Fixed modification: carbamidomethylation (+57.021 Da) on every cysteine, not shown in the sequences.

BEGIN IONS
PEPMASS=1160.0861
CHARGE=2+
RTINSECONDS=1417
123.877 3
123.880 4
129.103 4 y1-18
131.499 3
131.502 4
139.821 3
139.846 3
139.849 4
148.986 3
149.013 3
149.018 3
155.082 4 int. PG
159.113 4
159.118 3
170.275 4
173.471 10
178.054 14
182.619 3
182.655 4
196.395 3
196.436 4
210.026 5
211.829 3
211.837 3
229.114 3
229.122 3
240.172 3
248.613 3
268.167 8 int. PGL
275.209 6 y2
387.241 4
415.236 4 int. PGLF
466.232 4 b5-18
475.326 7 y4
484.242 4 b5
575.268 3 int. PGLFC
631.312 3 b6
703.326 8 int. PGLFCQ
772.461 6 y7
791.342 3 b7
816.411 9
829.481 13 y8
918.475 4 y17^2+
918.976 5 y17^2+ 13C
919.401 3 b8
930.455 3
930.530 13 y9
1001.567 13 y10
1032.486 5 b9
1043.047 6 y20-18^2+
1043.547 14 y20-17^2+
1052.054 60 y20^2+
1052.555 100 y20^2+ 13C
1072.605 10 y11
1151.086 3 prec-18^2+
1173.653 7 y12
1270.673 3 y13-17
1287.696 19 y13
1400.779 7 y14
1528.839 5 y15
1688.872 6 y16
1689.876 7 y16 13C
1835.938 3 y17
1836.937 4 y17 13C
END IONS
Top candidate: SEPGLFCQINTAATGPAETVKK, 0.99
Modifications: only the fixed ones; Molecular formula: C100H163N27O34S; Theoretical neutral mass: 2318.1576 Da; Precursor mass error: +0.0 ppm; Cleavages seen: 14 of 21; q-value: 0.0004; Protein: Putative superoxide reductase (KsCSTR_48350, Q1PVQ5); Organism: Kuenenia stuttgartiensis; Order not shown by the fragments: S1-E2, P3-L5, P16-E18, T19-V20

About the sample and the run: organism=Candidatus Kuenenia stuttgartensis. Experimental condition: run type: fraction series; strain: CSTR1; material: cell extract; extract: size exclusion fraction F18 (0.5 mL); fraction: F18. The proteins had been digested by trypsin. The instrument was Orbitrap Fusion, and the fragmentation method was HCD.